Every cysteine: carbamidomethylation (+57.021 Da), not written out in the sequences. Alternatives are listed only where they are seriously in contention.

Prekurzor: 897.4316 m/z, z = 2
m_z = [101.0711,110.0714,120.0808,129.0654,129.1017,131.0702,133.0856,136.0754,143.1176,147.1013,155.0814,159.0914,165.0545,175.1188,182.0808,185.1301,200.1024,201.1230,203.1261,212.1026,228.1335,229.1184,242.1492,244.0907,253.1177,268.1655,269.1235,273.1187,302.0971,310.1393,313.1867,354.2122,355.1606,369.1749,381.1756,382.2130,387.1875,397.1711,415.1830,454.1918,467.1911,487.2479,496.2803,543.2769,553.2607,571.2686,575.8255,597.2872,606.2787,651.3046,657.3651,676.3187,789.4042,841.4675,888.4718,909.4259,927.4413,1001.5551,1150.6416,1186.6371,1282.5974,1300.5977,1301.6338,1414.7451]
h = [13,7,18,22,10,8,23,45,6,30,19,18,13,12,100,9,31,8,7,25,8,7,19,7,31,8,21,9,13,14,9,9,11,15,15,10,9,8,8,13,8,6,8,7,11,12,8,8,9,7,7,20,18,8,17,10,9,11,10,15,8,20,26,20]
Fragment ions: {"136.08": "imm Y", "182.08": "y1", "200.10": "internal AGA", "228.13": "internal GIG", "242.15": "internal GAI", "253.12": "y2", "273.12": "internal GSGA", "302.10": "b3", "310.14": "y3", "313.19": "internal GAIA", "381.18": "y4", "387.19": "a4", "397.17": "b4-H2O", "415.18": "b4", "454.19": "b5-H2O", "543.28": "a6", "553.26": "b6-H2O", "571.27": "b6", "909.43": "b9-H2O", "927.44": "b9", "1282.60": "b14-H2O", "1300.60": "b14"}
Peptide candidates:
- EDGIGVENLTGSGAIAGAY (moderate, 80%)
- EDGLGVENLTGSGAIAGAY (very weak, 20%)
Leucine and isoleucine cannot be told apart here.
Neutral mass: 1792.849 Da

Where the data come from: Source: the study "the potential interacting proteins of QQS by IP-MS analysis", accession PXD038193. Sampled organism(s): Arabidopsis thaliana. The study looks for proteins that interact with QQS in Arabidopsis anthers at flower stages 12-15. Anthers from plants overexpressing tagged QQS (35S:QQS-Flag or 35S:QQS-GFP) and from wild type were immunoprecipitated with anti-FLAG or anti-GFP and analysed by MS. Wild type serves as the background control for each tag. The sample: material: anthers; time: flower stage 12-15; genotype: wild type; extract: anti-FLAG immunoprecipitation. Enzyme used for proteolysis: trypsin. Spectra were acquired by HCD fragmentation; the instrument was LTQ.